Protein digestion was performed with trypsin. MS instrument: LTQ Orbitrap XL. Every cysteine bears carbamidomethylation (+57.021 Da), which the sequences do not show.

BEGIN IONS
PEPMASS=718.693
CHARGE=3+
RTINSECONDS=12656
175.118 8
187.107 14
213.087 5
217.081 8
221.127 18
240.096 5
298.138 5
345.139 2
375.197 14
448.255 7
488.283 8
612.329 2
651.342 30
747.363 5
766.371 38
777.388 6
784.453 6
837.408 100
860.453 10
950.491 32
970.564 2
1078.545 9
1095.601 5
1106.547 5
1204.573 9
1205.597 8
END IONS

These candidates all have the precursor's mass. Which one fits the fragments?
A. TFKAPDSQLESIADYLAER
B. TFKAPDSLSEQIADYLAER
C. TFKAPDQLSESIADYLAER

The answer is B. Totals of matched b and y ions: 10 for A, 12 for B and 9 for C.

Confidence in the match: almost certain
Interpreted peaks:
175.118: y1
375.197: y3
488.283: y4
651.342: y5
766.371: y6
837.408: y7
950.491: y8
1078.545: y9
448.255: b4
747.363: b7
860.453: b8
1204.573: b11
221.127: a2
213.087: int PD
217.081: int SE
345.139: int SEQ